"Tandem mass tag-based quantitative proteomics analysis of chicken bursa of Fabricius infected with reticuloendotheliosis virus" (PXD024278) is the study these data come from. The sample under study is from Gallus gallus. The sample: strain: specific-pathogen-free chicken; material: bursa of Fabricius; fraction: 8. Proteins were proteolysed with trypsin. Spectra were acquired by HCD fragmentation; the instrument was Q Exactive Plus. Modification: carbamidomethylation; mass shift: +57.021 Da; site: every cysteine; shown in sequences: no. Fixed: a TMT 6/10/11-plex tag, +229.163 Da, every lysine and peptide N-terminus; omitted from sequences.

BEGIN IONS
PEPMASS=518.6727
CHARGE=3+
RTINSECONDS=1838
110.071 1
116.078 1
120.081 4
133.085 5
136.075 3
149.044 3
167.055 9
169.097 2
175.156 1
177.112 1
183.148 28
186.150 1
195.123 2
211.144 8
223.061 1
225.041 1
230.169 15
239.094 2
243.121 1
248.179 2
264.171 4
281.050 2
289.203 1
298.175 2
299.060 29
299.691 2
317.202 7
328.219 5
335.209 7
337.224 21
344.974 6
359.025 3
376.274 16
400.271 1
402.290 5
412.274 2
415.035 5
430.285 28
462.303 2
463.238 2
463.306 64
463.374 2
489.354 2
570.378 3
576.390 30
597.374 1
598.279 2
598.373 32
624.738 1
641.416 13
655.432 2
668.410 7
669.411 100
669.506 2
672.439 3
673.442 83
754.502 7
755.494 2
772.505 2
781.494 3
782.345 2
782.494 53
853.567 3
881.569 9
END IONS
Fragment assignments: b5 669.411; y4 673.442; y2 463.306; b6 782.494; b4 598.373; y3 576.390; internal LP-CO 183.148; b2 430.285; y4++ 337.224; y1 376.274; whole tag 230.169; a5 641.416; b7 881.569; internal LP 211.144; b1 317.202; y5-H2O 754.502; a2 402.290; y4-H2O++ 328.219; a4 570.378; a7 853.567; y4-H2O 655.432; y5 772.505; b2-H2O 412.274; internal PA 169.097; internal PLS 298.175; a1 289.203
Likeliest peptide: SLPAALVPLSK, very high, 99%
Chemical formula: C67[13C]8H130N14[15N]2O18 | Calculated mass: 1552.9958 Da | Explained intensity: 81% | Bonds covered: 9 of 10 | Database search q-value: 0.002 | Measured neutral mass: 1552.996 Da | Cleavage: one end was not made by the enzyme | Residues the ladder does not order: P3-A4